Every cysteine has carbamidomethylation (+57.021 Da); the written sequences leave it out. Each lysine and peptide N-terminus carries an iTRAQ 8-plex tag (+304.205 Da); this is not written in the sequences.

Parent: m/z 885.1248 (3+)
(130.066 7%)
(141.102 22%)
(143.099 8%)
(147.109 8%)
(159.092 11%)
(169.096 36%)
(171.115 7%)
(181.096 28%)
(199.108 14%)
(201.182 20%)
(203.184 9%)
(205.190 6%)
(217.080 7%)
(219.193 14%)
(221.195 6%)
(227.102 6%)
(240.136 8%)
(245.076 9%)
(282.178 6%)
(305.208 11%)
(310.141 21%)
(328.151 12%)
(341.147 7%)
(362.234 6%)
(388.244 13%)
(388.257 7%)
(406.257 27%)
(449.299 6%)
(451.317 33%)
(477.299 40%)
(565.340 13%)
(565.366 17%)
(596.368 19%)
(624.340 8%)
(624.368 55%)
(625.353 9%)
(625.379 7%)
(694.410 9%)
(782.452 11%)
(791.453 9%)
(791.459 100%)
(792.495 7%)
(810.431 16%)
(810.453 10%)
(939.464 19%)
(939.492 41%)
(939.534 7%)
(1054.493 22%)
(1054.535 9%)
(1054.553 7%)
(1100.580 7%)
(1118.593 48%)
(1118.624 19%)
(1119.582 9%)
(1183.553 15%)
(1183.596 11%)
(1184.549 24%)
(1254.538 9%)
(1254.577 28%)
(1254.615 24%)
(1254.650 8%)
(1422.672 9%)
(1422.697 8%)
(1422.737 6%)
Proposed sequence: TAFWEN(+0.98)EAPALPTQ(+0.98)PENK
Reliability: almost certain, 98%
Modified residues: deamidation on N6 and deamidation on Q14
Formula: C106[13C]14H181N27[15N]2O38
Mass error: -0.3 ppm
Bonds covered: 14 of 17
Source protein: HMA domain-containing protein (Ahy_A02g008414, A0A445EEB0)
Residues: 65-82
Fragment ions: y1 +K = 451.317, y2 +N = 565.366, y3 +E = 694.410, y4 +P = 791.459, y7 +PTQ(+0.98) = 1118.593, b1 +T = 406.257, b2 +A = 477.299, b3 +F = 624.368, b4 +W = 810.453, b5 +E = 939.492, b6 +N(+0.98) = 1054.535, b7 +E = 1183.553, b8 +A = 1254.577, b10 +PA = 1422.672, y7-H2O = 1100.580, a2 = 449.299, a3 = 596.368, a4 = 782.452, internal AP-CO = 141.102, internal AP = 169.096, internal PT-CO = 171.115, internal PT-H2O = 181.096, internal PT = 199.108, internal Q(+0.98)P = 227.102, internal APA = 240.136, internal EN(+0.98) = 245.076, internal PTQ(+0.98)-H2O = 310.141, internal PTQ(+0.98) = 328.151, internal PEN = 341.147, W immonium = 159.092

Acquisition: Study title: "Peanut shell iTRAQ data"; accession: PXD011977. Organism of origin: Arachis hypogaea. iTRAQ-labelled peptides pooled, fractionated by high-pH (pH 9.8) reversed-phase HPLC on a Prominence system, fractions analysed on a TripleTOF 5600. The sample: run type: fraction series; material: shell; extract: high-pH reversed-phase peptide fraction; itraq channels: mixed treatment conditions. Proteins were proteolysed with trypsin. Instrument of acquisition: TripleTOF 5600.